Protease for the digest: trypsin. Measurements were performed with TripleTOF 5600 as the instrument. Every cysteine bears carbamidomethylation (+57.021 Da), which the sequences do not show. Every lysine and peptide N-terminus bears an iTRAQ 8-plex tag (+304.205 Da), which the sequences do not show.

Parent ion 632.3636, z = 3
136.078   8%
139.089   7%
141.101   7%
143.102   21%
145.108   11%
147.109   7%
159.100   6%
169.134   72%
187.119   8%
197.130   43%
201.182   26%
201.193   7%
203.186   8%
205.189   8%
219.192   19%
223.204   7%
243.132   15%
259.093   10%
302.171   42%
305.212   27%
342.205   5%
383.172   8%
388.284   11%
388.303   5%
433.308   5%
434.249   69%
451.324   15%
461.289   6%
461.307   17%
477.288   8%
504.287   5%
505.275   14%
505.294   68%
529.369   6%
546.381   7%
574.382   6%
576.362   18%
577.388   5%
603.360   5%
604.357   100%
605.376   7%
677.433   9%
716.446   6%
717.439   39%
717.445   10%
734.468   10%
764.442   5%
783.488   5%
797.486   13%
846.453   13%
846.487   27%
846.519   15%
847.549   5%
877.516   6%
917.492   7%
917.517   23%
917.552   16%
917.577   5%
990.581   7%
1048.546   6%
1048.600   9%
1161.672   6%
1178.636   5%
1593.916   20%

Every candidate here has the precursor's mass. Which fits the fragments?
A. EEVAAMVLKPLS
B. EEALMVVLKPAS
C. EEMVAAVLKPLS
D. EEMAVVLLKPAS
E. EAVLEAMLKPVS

E. b and y ions with a match: 1 for A, 1 for B, 1 for C, 1 for D and 12 for E.

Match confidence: 99%
Peaks accounted for: 604.357 b3; 434.249 b1; 505.294 b2; 302.171 y3; 846.487 b5; 305.212 whole tag; 917.517 b6; 576.362 a3; 797.486 b9^2; 717.445 b4; 734.468 y4; 677.433 int MLK; 477.288 a2; 1048.546 b7; 1161.672 b8; 847.549 y5